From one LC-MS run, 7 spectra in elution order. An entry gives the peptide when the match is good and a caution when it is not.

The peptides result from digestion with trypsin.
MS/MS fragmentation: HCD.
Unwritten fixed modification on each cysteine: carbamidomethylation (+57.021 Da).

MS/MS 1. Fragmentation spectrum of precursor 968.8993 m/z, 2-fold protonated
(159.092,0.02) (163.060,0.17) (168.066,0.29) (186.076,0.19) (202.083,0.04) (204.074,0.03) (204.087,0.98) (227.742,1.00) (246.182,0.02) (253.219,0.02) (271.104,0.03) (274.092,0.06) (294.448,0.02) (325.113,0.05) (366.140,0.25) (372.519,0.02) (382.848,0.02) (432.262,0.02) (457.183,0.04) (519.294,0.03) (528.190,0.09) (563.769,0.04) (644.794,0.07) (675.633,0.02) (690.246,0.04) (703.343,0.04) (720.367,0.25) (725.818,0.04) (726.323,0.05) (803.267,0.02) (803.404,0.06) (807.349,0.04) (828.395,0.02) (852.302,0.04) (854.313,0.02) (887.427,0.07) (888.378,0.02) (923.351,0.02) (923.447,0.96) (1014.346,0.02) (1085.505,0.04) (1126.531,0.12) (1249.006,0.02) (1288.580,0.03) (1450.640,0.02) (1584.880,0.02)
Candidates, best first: {"N[Glycan:HexNAc2Hex5]SSSLGR": "fairly confident, 90%"}
Molecular formula: C73H125N13O47
Calculated monoisotopic mass: 1935.7791 Da
Error: +2.6 ppm
Observed mass: 1935.784 Da
Matched peaks:
(159.092,0.02)(?) (163.060,0.17)(?) (168.066,0.29)(HexNAc-2H2O) (186.076,0.19)(HexNAc-H2O) (202.083,0.04)(b2) (204.074,0.03)(?) (204.087,0.98)(HexNAc) (227.742,1.00)(?) (246.182,0.02)(?) (253.219,0.02)(?) (271.104,0.03)(b3-H2O) (274.092,0.06)(?) (294.448,0.02)(?) (325.113,0.05)(?) (366.140,0.25)(HexHexNAc) (372.519,0.02)(?) (382.848,0.02)(?) (432.262,0.02)(y4) (457.183,0.04)(?) (519.294,0.03)(y5) (528.190,0.09)(Hex2HexNAc) (563.769,0.04)(Y2²⁺) (644.794,0.07)(Y3²⁺) (675.633,0.02)(?) (690.246,0.04)(?) (703.343,0.04)(?) (720.367,0.25)(Y0) (725.818,0.04)(Y4²⁺) (726.323,0.05)(Y4²⁺ iso1) (803.267,0.02)(?) (803.404,0.06)(?) (807.349,0.04)(?) (828.395,0.02)(?) (852.302,0.04)(?) (854.313,0.02)(?) (887.427,0.07)(?) (888.378,0.02)(?) (923.351,0.02)(?) (923.447,0.96)(Y1) (1014.346,0.02)(?) (1085.505,0.04)(?) (1126.531,0.12)(Y2) (1249.006,0.02)(?) (1288.580,0.03)(Y3) (1450.640,0.02)(Y4) (1584.880,0.02)(?)

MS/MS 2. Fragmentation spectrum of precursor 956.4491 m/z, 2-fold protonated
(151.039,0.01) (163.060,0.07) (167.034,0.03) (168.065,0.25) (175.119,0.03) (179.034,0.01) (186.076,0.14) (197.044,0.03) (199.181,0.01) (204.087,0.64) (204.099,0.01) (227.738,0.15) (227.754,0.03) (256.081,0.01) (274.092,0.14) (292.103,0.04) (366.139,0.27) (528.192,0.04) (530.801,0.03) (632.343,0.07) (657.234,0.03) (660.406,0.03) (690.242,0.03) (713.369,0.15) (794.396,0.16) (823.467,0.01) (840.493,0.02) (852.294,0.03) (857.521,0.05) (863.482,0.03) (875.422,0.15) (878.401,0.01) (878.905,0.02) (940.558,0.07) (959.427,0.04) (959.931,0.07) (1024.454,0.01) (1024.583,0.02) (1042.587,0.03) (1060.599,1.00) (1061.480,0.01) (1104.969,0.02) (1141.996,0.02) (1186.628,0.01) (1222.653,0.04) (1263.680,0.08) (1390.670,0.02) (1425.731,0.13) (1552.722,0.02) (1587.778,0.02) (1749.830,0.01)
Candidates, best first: not identified
Observed mass: 1910.884 Da

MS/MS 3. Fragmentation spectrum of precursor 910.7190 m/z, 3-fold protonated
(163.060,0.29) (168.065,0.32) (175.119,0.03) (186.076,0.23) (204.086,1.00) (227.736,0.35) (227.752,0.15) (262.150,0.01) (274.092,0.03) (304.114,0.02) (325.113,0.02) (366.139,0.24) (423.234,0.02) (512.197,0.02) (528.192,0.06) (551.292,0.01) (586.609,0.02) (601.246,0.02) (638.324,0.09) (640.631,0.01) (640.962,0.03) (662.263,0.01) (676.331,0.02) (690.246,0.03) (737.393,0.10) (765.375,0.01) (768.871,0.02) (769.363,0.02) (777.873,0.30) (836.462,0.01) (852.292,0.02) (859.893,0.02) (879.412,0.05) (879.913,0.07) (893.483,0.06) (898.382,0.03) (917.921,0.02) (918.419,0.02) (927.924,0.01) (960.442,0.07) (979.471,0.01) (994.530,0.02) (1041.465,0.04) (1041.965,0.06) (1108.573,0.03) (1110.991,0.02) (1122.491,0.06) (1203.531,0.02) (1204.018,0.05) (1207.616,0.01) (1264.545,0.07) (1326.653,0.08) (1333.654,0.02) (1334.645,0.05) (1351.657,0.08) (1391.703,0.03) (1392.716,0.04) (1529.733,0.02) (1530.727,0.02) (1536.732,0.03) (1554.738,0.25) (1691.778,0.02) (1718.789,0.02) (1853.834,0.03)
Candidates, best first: {"ENNTGVVSQTFR, glycosylated (about 1378 Da of glycan, composition uncertain)": "fairly confident, 90%"}
Observed mass: 2729.135 Da
Matched peaks:
(163.060,0.29)(?) (168.065,0.32)(HexNAc-2H2O) (175.119,0.03)(y1) (186.076,0.23)(HexNAc-H2O) (204.086,1.00)(HexNAc) (227.736,0.35)(?) (227.752,0.15)(?) (262.150,0.01)(?) (274.092,0.03)(?) (304.114,0.02)(?) (325.113,0.02)(?) (366.139,0.24)(HexHexNAc) (423.234,0.02)(y3) (512.197,0.02)(?) (528.192,0.06)(Hex2HexNAc) (551.292,0.01)(y4) (586.609,0.02)(Y2³⁺) (601.246,0.02)(?) (638.324,0.09)(y5) (640.631,0.01)(Y3³⁺) (640.962,0.03)(Y3³⁺ iso1) (662.263,0.01)(?) (676.331,0.02)(Y0²⁺) (690.246,0.03)(?) (737.393,0.10)(y6) (765.375,0.01)(?) (768.871,0.02)(?) (769.363,0.02)(?) (777.873,0.30)(Y1²⁺) (836.462,0.01)(y7) (852.292,0.02)(?) (859.893,0.02)(?) (879.412,0.05)(Y2²⁺) (879.913,0.07)(Y2²⁺ iso1) (893.483,0.06)(y8) (898.382,0.03)(?) (917.921,0.02)(?) (918.419,0.02)(?) (927.924,0.01)(?) (960.442,0.07)(Y3²⁺) (979.471,0.01)(?) (994.530,0.02)(y9) (1041.465,0.04)(Y4²⁺) (1041.965,0.06)(Y4²⁺ iso1) (1108.573,0.03)(y10) (1110.991,0.02)(?) (1122.491,0.06)(Y5²⁺) (1203.531,0.02)(?) (1204.018,0.05)(?) (1207.616,0.01)(?) (1264.545,0.07)(?) (1326.653,0.08)(?) (1333.654,0.02)(?) (1334.645,0.05)(?) (1351.657,0.08)(Y0) (1391.703,0.03)(?) (1392.716,0.04)(?) (1529.733,0.02)(?) (1530.727,0.02)(?) (1536.732,0.03)(?) (1554.738,0.25)(Y1) (1691.778,0.02)(?) (1718.789,0.02)(?) (1853.834,0.03)(?)

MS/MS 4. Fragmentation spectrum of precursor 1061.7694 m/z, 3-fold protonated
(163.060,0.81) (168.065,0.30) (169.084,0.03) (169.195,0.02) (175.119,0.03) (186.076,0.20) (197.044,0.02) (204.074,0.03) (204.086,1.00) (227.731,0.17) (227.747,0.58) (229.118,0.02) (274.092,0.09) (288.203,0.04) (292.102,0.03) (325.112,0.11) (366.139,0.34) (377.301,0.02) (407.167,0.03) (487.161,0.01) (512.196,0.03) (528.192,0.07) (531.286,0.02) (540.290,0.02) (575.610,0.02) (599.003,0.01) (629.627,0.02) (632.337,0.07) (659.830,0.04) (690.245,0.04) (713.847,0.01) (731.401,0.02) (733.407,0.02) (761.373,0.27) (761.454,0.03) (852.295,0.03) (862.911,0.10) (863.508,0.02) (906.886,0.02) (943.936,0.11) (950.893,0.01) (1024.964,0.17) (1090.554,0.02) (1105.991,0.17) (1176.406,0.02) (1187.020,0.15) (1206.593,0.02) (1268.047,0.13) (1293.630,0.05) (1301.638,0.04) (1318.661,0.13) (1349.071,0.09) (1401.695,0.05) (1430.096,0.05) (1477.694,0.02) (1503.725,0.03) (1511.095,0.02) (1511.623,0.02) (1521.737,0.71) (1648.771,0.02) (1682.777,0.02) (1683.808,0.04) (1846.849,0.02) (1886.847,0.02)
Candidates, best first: {"IDSTGNVTNELR plus an N-glycan near 1865 Da; its composition is open": "fairly confident, 90%"}
Observed mass: 3182.286 Da
Matched peaks:
(163.060,0.81)(?) (168.065,0.30)(HexNAc-2H2O) (169.084,0.03)(?) (169.195,0.02)(?) (175.119,0.03)(y1) (186.076,0.20)(HexNAc-H2O) (197.044,0.02)(?) (204.074,0.03)(?) (204.086,1.00)(HexNAc) (227.731,0.17)(?) (227.747,0.58)(?) (229.118,0.02)(b2) (274.092,0.09)(?) (288.203,0.04)(y2) (292.102,0.03)(?) (325.112,0.11)(?) (366.139,0.34)(HexHexNAc) (377.301,0.02)(?) (407.167,0.03)(?) (487.161,0.01)(?) (512.196,0.03)(?) (528.192,0.07)(Hex2HexNAc) (531.286,0.02)(y4) (540.290,0.02)(?) (575.610,0.02)(Y2³⁺) (599.003,0.01)(?) (629.627,0.02)(Y3³⁺) (632.337,0.07)(y5) (659.830,0.04)(Y0²⁺) (690.245,0.04)(?) (713.847,0.01)(?) (731.401,0.02)(y6) (733.407,0.02)(?) (761.373,0.27)(Y1²⁺) (761.454,0.03)(?) (852.295,0.03)(?) (862.911,0.10)(Y2²⁺) (863.508,0.02)(?) (906.886,0.02)(?) (943.936,0.11)(Y3²⁺) (950.893,0.01)(?) (1024.964,0.17)(Y4²⁺) (1090.554,0.02)(y10) (1105.991,0.17)(Y5²⁺) (1176.406,0.02)(?) (1187.020,0.15)(?) (1206.593,0.02)(?) (1268.047,0.13)(?) (1293.630,0.05)(?) (1301.638,0.04)(?) (1318.661,0.13)(Y0) (1349.071,0.09)(?) (1401.695,0.05)(?) (1430.096,0.05)(?) (1477.694,0.02)(?) (1503.725,0.03)(?) (1511.095,0.02)(?) (1511.623,0.02)(?) (1521.737,0.71)(Y1) (1648.771,0.02)(?) (1682.777,0.02)(?) (1683.808,0.04)(?) (1846.849,0.02)(?) (1886.847,0.02)(?)

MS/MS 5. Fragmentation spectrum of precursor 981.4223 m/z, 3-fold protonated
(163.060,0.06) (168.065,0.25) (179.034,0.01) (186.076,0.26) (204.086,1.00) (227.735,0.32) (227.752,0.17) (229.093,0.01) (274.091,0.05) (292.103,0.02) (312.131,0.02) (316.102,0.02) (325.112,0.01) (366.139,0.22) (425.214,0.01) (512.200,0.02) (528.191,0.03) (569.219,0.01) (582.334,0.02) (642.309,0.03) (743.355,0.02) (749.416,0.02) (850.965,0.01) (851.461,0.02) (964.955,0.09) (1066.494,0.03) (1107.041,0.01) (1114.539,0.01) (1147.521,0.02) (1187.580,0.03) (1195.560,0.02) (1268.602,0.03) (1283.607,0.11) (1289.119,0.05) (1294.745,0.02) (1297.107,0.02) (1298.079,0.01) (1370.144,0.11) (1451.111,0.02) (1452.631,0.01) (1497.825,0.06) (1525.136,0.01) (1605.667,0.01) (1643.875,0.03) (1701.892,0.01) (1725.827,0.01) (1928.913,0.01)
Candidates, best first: {"NNTIPDSQITASSSYK with an N-glycan of about 1216 Da, composition not settled": "fairly confident, 90%"}
Observed mass: 2941.245 Da
Matched peaks:
(163.060,0.06)(?) (168.065,0.25)(HexNAc-2H2O) (179.034,0.01)(?) (186.076,0.26)(HexNAc-H2O) (204.086,1.00)(HexNAc) (227.735,0.32)(?) (227.752,0.17)(?) (229.093,0.01)(b2) (274.091,0.05)(?) (292.103,0.02)(?) (312.131,0.02)(b3-H2O) (316.102,0.02)(?) (325.112,0.01)(?) (366.139,0.22)(HexHexNAc) (425.214,0.01)(b4-H2O) (512.200,0.02)(?) (528.191,0.03)(Hex2HexNAc) (569.219,0.01)(?) (582.334,0.02)(?) (642.309,0.03)(y6) (743.355,0.02)(y7) (749.416,0.02)(?) (850.965,0.01)(?) (851.461,0.02)(?) (964.955,0.09)(Y1²⁺) (1066.494,0.03)(Y2²⁺) (1107.041,0.01)(?) (1114.539,0.01)(?) (1147.521,0.02)(Y3²⁺) (1187.580,0.03)(?) (1195.560,0.02)(?) (1268.602,0.03)(?) (1283.607,0.11)(y12) (1289.119,0.05)(?) (1294.745,0.02)(?) (1297.107,0.02)(?) (1298.079,0.01)(?) (1370.144,0.11)(?) (1451.111,0.02)(?) (1452.631,0.01)(?) (1497.825,0.06)(?) (1525.136,0.01)(?) (1605.667,0.01)(?) (1643.875,0.03)(?) (1701.892,0.01)(?) (1725.827,0.01)(Y0) (1928.913,0.01)(Y1)

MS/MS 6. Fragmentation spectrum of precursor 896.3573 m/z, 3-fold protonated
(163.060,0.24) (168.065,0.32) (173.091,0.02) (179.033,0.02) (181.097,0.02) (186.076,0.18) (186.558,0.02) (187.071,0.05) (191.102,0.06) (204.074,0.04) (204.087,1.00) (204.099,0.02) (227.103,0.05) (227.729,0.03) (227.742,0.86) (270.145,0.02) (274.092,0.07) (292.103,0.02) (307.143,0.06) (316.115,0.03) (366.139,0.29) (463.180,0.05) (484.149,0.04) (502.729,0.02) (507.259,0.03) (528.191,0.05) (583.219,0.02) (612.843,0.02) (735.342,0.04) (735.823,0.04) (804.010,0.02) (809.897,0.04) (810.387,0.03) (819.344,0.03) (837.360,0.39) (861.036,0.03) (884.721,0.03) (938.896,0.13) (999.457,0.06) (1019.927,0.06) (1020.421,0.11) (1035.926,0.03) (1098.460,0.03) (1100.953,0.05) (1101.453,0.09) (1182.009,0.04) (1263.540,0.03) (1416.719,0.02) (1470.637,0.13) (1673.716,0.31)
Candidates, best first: {"ADEFLCNNSLCK plus an N-glycan near 1216 Da; its composition is open": "fairly confident, 90%"}
Observed mass: 2686.050 Da
Matched peaks:
(163.060,0.24)(?) (168.065,0.32)(HexNAc-2H2O) (173.091,0.02)(?) (179.033,0.02)(?) (181.097,0.02)(?) (186.076,0.18)(HexNAc-H2O) (186.558,0.02)(?) (187.071,0.05)(b2) (191.102,0.06)(?) (204.074,0.04)(?) (204.087,1.00)(HexNAc) (204.099,0.02)(?) (227.103,0.05)(?) (227.729,0.03)(?) (227.742,0.86)(?) (270.145,0.02)(?) (274.092,0.07)(?) (292.103,0.02)(?) (307.143,0.06)(y2) (316.115,0.03)(b3) (366.139,0.29)(HexHexNAc) (463.180,0.05)(b4) (484.149,0.04)(?) (502.729,0.02)(?) (507.259,0.03)(y4) (528.191,0.05)(Hex2HexNAc) (583.219,0.02)(?) (612.843,0.02)(?) (735.342,0.04)(y6) (735.823,0.04)(Y0²⁺) (804.010,0.02)(?) (809.897,0.04)(?) (810.387,0.03)(?) (819.344,0.03)(?) (837.360,0.39)(Y1²⁺) (861.036,0.03)(?) (884.721,0.03)(?) (938.896,0.13)(Y2²⁺) (999.457,0.06)(?) (1019.927,0.06)(Y3²⁺) (1020.421,0.11)(Y3²⁺ iso1) (1035.926,0.03)(?) (1098.460,0.03)(?) (1100.953,0.05)(Y4²⁺) (1101.453,0.09)(Y4²⁺ iso1) (1182.009,0.04)(?) (1263.540,0.03)(?) (1416.719,0.02)(?) (1470.637,0.13)(Y0) (1673.716,0.31)(Y1)

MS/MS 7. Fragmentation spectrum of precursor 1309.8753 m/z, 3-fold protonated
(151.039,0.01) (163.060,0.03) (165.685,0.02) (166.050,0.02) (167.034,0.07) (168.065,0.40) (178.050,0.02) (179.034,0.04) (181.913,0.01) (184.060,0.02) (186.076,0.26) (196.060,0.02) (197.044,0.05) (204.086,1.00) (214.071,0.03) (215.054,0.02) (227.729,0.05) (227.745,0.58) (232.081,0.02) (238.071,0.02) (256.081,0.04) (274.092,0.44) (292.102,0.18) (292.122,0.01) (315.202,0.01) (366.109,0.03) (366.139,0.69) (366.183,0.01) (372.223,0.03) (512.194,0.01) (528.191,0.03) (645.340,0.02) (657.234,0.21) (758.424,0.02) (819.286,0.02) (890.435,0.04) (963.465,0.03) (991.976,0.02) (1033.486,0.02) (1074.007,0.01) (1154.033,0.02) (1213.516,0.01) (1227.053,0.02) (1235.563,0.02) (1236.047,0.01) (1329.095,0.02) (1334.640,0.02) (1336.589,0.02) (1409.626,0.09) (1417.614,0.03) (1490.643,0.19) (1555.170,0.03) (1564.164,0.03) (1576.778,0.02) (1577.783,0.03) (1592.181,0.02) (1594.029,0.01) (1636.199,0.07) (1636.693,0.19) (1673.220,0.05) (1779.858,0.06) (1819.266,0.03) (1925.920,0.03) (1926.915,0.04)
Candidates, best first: {"KN[Glycan:HexNAc4Hex5Fuc1NeuAc2]STLCDLCIGPAK": "fairly confident, 90%"}
Molecular formula: C155H259N25O87S2
Calculated monoisotopic mass: 3926.6053 Da
Error: -0.3 ppm
Observed mass: 3926.604 Da
Matched peaks:
(151.039,0.01)(?) (163.060,0.03)(?) (165.685,0.02)(?) (166.050,0.02)(?) (167.034,0.07)(?) (168.065,0.40)(HexNAc-2H2O) (178.050,0.02)(?) (179.034,0.04)(?) (181.913,0.01)(?) (184.060,0.02)(?) (186.076,0.26)(HexNAc-H2O) (196.060,0.02)(?) (197.044,0.05)(?) (204.086,1.00)(HexNAc) (214.071,0.03)(?) (215.054,0.02)(?) (227.729,0.05)(?) (227.745,0.58)(?) (232.081,0.02)(?) (238.071,0.02)(?) (256.081,0.04)(?) (274.092,0.44)(NeuAc-H2O) (292.102,0.18)(NeuAc) (292.122,0.01)(?) (315.202,0.01)(y3) (366.109,0.03)(?) (366.139,0.69)(HexHexNAc) (366.183,0.01)(?) (372.223,0.03)(y4) (512.194,0.01)(HexHexNAcFuc) (528.191,0.03)(Hex2HexNAc) (645.340,0.02)(y6) (657.234,0.21)(HexHexNAcNeuAc) (758.424,0.02)(y7) (819.286,0.02)(?) (890.435,0.04)(Y1²⁺) (963.465,0.03)(Y1+Fuc²⁺) (991.976,0.02)(Y2²⁺) (1033.486,0.02)(y9) (1074.007,0.01)(?) (1154.033,0.02)(Y4²⁺) (1213.516,0.01)(?) (1227.053,0.02)(?) (1235.563,0.02)(?) (1236.047,0.01)(?) (1329.095,0.02)(?) (1334.640,0.02)(y12) (1336.589,0.02)(?) (1409.626,0.09)(?) (1417.614,0.03)(?) (1490.643,0.19)(?) (1555.170,0.03)(?) (1564.164,0.03)(?) (1576.778,0.02)(Y0) (1577.783,0.03)(Y0 iso1) (1592.181,0.02)(?) (1594.029,0.01)(?) (1636.199,0.07)(?) (1636.693,0.19)(?) (1673.220,0.05)(?) (1779.858,0.06)(Y1) (1819.266,0.03)(?) (1925.920,0.03)(Y1+Fuc) (1926.915,0.04)(Y1+Fuc iso1)